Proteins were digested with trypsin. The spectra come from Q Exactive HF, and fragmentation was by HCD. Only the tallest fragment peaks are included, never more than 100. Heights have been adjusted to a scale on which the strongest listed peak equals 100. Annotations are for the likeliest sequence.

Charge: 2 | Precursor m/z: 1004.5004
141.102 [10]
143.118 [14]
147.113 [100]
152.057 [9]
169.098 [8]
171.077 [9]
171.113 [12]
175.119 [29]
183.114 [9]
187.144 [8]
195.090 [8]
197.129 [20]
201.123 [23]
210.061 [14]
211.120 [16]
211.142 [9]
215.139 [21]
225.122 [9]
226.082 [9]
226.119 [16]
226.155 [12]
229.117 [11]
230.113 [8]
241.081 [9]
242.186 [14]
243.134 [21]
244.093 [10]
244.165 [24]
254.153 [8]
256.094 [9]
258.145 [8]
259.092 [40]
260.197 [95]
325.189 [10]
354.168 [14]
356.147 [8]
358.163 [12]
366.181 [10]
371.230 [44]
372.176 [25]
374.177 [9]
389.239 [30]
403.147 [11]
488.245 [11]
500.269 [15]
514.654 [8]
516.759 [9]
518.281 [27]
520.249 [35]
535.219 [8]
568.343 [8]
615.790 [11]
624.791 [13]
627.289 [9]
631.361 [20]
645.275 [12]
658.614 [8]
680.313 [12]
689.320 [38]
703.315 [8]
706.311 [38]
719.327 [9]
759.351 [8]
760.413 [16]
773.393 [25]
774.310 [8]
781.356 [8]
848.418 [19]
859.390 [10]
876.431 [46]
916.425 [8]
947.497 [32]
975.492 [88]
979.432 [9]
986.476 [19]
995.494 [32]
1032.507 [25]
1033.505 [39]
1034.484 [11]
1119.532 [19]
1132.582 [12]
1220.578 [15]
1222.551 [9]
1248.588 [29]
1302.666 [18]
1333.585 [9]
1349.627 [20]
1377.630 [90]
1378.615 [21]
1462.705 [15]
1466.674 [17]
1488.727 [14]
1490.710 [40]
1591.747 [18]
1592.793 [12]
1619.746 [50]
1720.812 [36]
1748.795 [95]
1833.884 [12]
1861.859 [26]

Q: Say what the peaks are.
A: 147.113 [y1 +K], 260.197 [y2 +L], 389.239 [y3 +E], 518.281 [y4 +E], 631.361 [y5 +L], 760.413 [y6 +E], 1033.505 [y9 +GSE], 1132.582 [y10 +V], 1302.666 [y12 +GL], 1488.727 [y14 +GE], 520.249 [b4], 706.311 [b6 +GE], 876.431 [b8 +GL], 975.492 [b9 +V], 488.245 [b9 2+], 1032.507 [b10 +G], 516.759 [b10 2+], 1119.532 [b11 +S], 1248.588 [b12 +E], 624.791 [b12 2+], 1377.630 [b13 +E], 689.320 [b13 2+], 1490.710 [b14 +L], 1619.746 [b15 +E], 1748.795 [b16 +E], 1861.859 [b17 +L], 242.186 [y2-H2O], 371.230 [y3-H2O], 500.269 [y4-H2O], 211.120 [b2-NH3], 374.177 [b3-NH3], 859.390 [b8-NH3], 615.790 [b12-H2O 2+], 680.313 [b13-H2O 2+], 947.497 [a9], 1349.627 [a13], 1833.884 [a17], 995.494 [precursor-H2O 2+], 143.118 [GL-CO internal], 171.113 [GL internal], 215.139 [EL-CO internal], 225.122 [EL-H2O internal], 226.082 [GEG-H2O internal], 241.081 [EE-H2O internal], 243.134 [EL internal], 244.093 [GEG internal], 259.092 [EE internal], 354.168 [EEL-H2O internal], 372.176 [EEL internal], 403.147 [GSEE internal]

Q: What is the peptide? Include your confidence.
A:
1) ARYEGEGLVGSEELEELK - 99%

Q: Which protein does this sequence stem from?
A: Myosin-1 (myo-1, P02567, Caenorhabditis elegans), residues 1380 to 1397.

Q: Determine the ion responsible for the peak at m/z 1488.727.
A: The m/z 1488.727 peak is y14, meaning the last 14 residues (GEGLVGSEELEELK), charge 1+.

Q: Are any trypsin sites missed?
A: Count: 1. Location: after R2.